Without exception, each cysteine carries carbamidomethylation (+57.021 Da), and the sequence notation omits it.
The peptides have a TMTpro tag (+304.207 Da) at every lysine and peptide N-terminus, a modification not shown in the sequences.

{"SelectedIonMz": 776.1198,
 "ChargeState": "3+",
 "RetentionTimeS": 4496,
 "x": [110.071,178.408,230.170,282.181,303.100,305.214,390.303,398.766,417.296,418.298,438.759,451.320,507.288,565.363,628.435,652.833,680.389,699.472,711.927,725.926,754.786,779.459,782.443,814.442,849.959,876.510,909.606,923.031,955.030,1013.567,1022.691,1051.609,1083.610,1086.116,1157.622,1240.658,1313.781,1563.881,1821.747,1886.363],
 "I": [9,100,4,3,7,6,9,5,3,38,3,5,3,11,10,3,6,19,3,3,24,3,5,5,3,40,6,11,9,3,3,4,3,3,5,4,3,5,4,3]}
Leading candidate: LPIAPLIM[Oxidation]GSHPVDNK (prob. 0.99)
Modifications: oxidation on M8 | Intensity explained: 65% | Bonds covered: 12 of 15 | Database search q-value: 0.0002 | Organism: Homo sapiens | Neutral mass: 2325.338 Da | Order taken from the database: P2-I3, P5-L6, G9-S10
Fragment annotation: y5 (876.51) | b1 (418.30) | precursor-CH4SO+++ (754.79) | b4 (699.47) | y15-CH4SO++ (923.03) | y2 (565.36) | b3 (628.44) | y15++ (955.03) | imm(H) (110.07) | a1 (390.30) | b6 (909.61) | whole tag (305.21) | y3 (680.39) | y8 (1157.62) | y12++ (814.44) | y12-CH4SO++ (782.44) | y12-CH4SO (1563.88) | y1 (451.32) | y9-CH4SO (1240.66) | y4 (779.46) | b10 (1313.78) | y6 (1013.57) | b7 (1022.69) | y6++ (507.29) | y13++ (849.96) | y5++ (438.76) | internal-PIA (282.18) | b11++ (725.93) | y9++ (652.83)

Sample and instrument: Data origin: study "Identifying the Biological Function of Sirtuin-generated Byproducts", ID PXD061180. Sample organism: Homo sapiens. The study asks whether O-acetyl-ADP-ribose, a byproduct of sirtuin deacetylation, and related metabolites bind proteins. HCT116 cell lysates were treated with water or each metabolite, heated over a temperature gradient, and the soluble proteome was quantified in one TMTpro multiplex using a proteome integral solubility (PISA) assay. The runs are basic reversed-phase fractions of that single multiplex. Experimental condition: strain: HCT116; material: cell lysate; extract: soluble fraction after 48-58 °C heat gradient; multiplexed treatments: water control, O-acetyl-ADP-ribose, ADP-ribose, nicotinamide, NAD, AMP (1 mM each). Protein cleavage by trypsin. MS2 spectra: HCD, acquired on Orbitrap Fusion Lumos.